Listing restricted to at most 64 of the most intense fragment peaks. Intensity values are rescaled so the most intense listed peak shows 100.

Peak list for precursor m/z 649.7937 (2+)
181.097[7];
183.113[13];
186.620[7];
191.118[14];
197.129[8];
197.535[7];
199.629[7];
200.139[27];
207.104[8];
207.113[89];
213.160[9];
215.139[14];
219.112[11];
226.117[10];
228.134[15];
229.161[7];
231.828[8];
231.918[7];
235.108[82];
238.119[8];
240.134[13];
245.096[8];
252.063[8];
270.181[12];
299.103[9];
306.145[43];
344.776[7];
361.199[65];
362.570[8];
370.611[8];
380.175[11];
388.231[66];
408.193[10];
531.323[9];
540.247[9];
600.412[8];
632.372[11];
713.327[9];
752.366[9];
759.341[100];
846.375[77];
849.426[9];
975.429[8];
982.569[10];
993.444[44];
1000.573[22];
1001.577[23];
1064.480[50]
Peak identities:
361.199,y2
759.341,y6
380.175,y6++
846.375,y7
993.444,y8
1064.480,y9
235.108,b2
306.145,b3
540.247,b5
975.429,y8-H2O
207.113,a2
191.118,int FA-CO
219.112,int FA
Proposed peptides: {"SFAFSPEGDWR": 0.99}
Calculated mass: 1297.5728 Da
Mass error: +0.1 ppm
Share of listed intensity explained: 59%
Backbone bonds with an ion: 5 of 10
From protein: magnesium chelatase (bchH-1, Q8KB39)
Location: 1073-1083
Species: Chlorobaculum tepidum
Measured neutral mass: 1297.573 Da

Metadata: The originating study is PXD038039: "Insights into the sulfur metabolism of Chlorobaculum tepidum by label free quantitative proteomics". Sample from Chlorobaculum tepidum TLS. Experimental condition: material: whole cell lysate; time: 40 hours post incubation. enzyme=trypsin. Fragmentation | HCD.